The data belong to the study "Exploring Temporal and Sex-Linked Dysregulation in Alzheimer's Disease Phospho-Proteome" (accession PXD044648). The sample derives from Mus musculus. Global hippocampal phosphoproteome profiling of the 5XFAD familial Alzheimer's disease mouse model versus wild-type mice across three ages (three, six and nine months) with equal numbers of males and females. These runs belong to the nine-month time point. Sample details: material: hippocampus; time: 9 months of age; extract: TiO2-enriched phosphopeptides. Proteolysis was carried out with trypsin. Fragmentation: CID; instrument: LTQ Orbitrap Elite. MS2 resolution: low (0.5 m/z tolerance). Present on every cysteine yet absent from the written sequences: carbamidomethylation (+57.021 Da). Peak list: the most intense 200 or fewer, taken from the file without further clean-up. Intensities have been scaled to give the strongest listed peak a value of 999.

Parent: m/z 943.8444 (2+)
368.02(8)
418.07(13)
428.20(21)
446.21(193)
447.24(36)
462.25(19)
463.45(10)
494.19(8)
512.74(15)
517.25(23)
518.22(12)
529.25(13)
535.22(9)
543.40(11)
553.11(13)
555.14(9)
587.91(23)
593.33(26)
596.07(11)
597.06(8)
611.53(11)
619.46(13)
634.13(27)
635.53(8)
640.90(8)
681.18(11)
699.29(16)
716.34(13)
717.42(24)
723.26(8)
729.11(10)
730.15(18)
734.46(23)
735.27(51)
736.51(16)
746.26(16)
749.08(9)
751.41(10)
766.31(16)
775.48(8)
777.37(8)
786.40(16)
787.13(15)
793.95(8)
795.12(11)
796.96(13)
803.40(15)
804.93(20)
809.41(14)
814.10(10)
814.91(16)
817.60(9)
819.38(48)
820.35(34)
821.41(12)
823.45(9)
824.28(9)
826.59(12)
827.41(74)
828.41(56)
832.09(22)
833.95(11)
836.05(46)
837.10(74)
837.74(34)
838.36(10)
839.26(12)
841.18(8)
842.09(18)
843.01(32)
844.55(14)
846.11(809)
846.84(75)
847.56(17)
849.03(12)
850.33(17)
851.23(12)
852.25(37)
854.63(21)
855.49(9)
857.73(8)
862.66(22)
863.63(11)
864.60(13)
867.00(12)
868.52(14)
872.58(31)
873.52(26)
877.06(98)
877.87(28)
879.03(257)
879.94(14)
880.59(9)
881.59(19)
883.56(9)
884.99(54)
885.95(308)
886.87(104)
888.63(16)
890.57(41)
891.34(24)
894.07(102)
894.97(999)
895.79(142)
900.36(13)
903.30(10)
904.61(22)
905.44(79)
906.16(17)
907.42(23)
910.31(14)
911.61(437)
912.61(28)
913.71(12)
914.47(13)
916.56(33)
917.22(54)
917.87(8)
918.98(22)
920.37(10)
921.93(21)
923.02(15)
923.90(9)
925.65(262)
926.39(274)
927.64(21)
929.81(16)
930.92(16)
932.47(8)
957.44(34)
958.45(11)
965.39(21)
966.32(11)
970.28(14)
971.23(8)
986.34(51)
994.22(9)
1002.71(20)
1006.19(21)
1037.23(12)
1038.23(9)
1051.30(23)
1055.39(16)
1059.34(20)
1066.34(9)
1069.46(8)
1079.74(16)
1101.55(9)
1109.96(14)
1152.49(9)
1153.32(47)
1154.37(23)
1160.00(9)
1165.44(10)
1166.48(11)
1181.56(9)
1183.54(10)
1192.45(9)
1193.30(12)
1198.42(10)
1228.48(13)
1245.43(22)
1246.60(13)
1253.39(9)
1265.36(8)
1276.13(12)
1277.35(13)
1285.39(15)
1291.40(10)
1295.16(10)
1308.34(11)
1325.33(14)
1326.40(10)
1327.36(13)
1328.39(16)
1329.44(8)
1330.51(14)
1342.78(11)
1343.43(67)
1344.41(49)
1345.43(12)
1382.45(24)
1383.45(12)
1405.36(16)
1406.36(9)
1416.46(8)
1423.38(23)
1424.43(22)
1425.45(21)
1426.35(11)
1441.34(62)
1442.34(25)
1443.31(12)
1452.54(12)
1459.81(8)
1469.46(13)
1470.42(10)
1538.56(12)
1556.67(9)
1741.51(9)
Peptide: SENSSTQS[Phospho]S[Phospho]PEM[Oxidation]PTTK, probability 95%
Mods: phosphorylation on S8, phosphorylation on S9 and oxidation on M12
Calculated monoisotopic mass: 1885.6690 Da
Error: +2.8 ppm
Bond coverage: 7 of 15
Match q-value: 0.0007
Taxon: Mus musculus
Measured neutral mass: 1885.674 Da
Order taken from the database: S1-S4, T6-Q7, P10-E11, P13-K16
Peak assignments: 894.97 is precursor-H3PO4++, 446.21 is y4, 1343.43 is b12-H3PO4, 1441.34 is b12, 986.34 is y8, 735.27 is y12++, 1344.41 is b12-H3PO4 isotope, 819.38 is y7, 1153.32 is y9, 447.24 is y4 isotope, 593.33 is y5, 1442.34 is b12 isotope, 717.42 is b7-NH3, 1382.45 is y11, 1154.37 is y9 isotope, 1051.30 is b9-NH3, 1423.38 is b12-H2O, 428.20 is y4-H2O, 1383.45 is y11 isotope